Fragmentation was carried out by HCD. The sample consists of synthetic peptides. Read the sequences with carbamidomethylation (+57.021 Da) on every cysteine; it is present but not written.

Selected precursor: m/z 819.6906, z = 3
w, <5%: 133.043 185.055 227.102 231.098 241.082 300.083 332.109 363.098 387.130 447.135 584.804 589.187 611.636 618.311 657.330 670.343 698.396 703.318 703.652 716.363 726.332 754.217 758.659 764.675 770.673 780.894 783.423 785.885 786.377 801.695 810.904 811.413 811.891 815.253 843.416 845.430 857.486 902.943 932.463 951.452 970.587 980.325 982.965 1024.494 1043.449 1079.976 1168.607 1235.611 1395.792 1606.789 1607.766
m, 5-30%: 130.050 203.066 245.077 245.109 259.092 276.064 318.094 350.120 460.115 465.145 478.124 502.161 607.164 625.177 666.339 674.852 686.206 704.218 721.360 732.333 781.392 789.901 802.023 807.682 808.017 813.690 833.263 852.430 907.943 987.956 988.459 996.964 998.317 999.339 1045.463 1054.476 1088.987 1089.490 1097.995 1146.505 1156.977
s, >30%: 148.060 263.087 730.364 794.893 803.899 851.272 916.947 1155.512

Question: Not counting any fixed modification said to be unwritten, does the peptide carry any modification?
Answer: No, none to report.

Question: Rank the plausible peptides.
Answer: EEIDKFGIHVYQFPECDSDE (99%)

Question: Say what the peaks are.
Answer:
130.050,y1-18
133.043,C(cam) immonium
148.060,y1
185.055,internal DS-18
203.066,internal DS
227.102,internal PE
231.098,a2
241.082,b2-18
245.077,y2-18
259.092,b2
263.087,y2
276.064,internal CD
300.083,internal DSD-18
318.094,internal DSD
332.109,y3-18
350.120,y3
363.098,internal CDS
387.130,internal PEC
447.135,y4-18
465.145,y4
478.124,internal CDSD
502.161,internal PECD
584.804,b10(2+)
607.164,y5-18
625.177,y5
657.330,b11-18(2+)
666.339,b11(2+)
704.218,internal PECDSD
721.360,b12-18(2+)
730.364,b12(2+)
754.217,y6
794.893,b13-18(2+)
803.899,b13(2+)
813.690,precursor-18(3+)
833.263,y7-18
843.416,b14-18(2+)
851.272,y7
852.430,b14(2+)
907.943,b15-18(2+)
916.947,b15(2+)
932.463,b8
980.325,y8-18
987.956,b16-18(2+)
988.459,b16-18(2+)+i
996.964,b16(2+)
1043.449,y17(2+)
1045.463,b17-18(2+)
1054.476,b17(2+)
1088.987,b18-18(2+)
1089.490,b18-17(2+)
1097.995,b18(2+)
1146.505,b19-18(2+)
1155.512,b19(2+)
1168.607,b10
1606.789,b13

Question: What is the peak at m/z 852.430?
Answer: The annotation at m/z 852.430 is b14(2+), which stands for the first 14 residues (EEIDKFGIHVYQFP), charge 2+.